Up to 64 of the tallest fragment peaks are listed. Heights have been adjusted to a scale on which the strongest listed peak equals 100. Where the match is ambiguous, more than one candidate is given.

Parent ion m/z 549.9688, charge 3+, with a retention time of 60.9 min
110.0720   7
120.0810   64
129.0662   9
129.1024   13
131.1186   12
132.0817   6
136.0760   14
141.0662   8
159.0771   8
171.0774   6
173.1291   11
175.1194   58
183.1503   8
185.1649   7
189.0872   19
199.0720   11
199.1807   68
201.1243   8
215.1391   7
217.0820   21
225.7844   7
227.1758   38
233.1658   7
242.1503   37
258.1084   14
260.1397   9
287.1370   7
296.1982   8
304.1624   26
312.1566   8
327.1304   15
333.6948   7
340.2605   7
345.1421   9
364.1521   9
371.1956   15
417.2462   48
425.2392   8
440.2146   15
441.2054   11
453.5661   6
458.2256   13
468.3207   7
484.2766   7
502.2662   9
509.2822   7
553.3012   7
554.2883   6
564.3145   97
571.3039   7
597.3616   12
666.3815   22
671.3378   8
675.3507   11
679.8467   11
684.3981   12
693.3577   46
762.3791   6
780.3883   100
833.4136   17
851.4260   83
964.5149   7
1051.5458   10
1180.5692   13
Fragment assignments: 175.1194 (y1 +R) | 304.1624 (y2 +E) | 417.2462 (y3 +L) | 564.3145 (y4 +F) | 693.3577 (y5 +E) | 780.3883 (y6 +S) | 851.4260 (y7 +A) | 964.5149 (y8 +I) | 1051.5458 (y9 +S) | 227.1758 (b2 +LI) | 340.2605 (b3 +L) | 468.3207 (b4 +Q) | 597.3616 (b5 +E) | 684.3981 (b6 +S) | 287.1370 (y2-17) | 675.3507 (y5-18) | 762.3791 (y6-18) | 833.4136 (y7-18) | 666.3815 (b6-18) | 199.1807 (a2) | 141.0662 (internal AS-18) | 159.0771 (internal AS) | 173.1291 (internal SI-28) | 189.0872 (internal ES-28) | 199.0720 (internal ES-18) | 201.1243 (internal SI) | 217.0820 (internal ES) | 242.1503 (internal LQ) | 258.1084 (internal QE) | 327.1304 (internal QES-18) | 345.1421 (internal QES) | 364.1521 (internal SEF) | 371.1956 (internal LQE) | 458.2256 (internal LQES) | 484.2766 (internal ILQE) | 120.0810 (imm. F)
Sequence: LILQESIASEFLER - 99%
Modified residues: none | Molecular formula: C74H122N18O24 | Theoretical neutral mass: 1646.8879 Da | Precursor mass error: -2.0 ppm | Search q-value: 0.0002 | Neutral mass: 1646.885 Da | Order not fixed by the main ion series: none

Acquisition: Digestion enzyme: trypsin. MS2 fragmentation method: HCD.